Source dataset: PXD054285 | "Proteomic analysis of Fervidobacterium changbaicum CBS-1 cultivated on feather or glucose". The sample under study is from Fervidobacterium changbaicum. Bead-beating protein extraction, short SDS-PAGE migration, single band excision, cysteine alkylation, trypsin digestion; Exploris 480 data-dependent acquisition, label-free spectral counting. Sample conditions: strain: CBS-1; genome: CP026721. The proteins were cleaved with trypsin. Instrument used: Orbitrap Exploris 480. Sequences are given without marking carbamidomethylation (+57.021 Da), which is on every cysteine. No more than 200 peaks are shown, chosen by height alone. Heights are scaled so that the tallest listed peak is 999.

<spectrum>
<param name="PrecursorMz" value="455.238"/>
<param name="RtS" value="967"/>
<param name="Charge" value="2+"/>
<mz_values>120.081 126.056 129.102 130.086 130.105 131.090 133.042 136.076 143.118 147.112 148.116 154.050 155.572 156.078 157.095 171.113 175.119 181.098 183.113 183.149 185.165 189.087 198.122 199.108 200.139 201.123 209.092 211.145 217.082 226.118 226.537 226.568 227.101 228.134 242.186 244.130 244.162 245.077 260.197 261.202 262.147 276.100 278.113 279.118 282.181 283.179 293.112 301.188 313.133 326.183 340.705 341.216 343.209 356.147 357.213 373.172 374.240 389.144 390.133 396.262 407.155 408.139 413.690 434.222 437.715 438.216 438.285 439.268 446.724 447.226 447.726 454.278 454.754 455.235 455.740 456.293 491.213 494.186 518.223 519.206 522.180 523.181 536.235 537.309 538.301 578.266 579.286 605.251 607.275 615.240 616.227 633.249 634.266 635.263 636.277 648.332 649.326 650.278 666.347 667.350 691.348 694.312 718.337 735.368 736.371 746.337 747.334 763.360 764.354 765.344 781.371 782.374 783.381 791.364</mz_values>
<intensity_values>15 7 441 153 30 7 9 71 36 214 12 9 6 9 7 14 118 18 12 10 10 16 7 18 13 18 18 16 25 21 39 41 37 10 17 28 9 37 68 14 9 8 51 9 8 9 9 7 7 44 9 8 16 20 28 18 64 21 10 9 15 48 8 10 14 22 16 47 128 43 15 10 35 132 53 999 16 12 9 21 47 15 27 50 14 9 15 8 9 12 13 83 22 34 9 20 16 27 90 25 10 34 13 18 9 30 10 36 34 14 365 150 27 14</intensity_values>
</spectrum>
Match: KDEYNLK, 99%
Intensity explained: 59%
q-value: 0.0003
Protein: Phosphate butyryltransferase (CBS1_01035, A0ABX5QPS2)
Measured neutral mass: 908.461 Da
Stretches of unproven order: none
Marked peaks:
ion	m/z
y1-H2O	129.102
y1-NH3	130.086
y1-H2O 13C	130.105
y1-NH3 13C	131.090
immonium Y	136.076
y1	147.112
y1 13C	148.116
internal NL-CO	200.139
internal DE-CO	217.082
b2-H2O	226.118
b2-NH3	227.101
internal NL	228.134
y2-H2O	242.186
b2	244.130
internal DE	245.077
y2	260.197
y2 13C	261.202
internal YN	278.113
internal YN 13C	279.118
internal EY	293.112
b3-NH3	356.147
y3-NH3	357.213
b3	373.172
y3	374.240
internal EYN-H2O	389.144
internal DEY-H2O	390.133
internal EYN	407.155
internal DEY	408.139
p-NH3 2+	446.724
p-NH3 2+ 13C	447.226
p-NH3 2+ 13C2	447.726
p 2+	455.235
p 2+ 13C	455.740
b4-H2O	518.223
b4-NH3	519.206
internal DEYN	522.180
internal DEYN 13C	523.181
b4	536.235
y4	537.309
b5-NH3	633.249
y5-H2O	648.332
y5-NH3	649.326
b5	650.278
y5	666.347
y5 13C	667.350
a6	735.368
a6 13C	736.371
b6-NH3	746.337
b6	763.360
y6	781.371
y6 13C	782.374
y6 13C2	783.381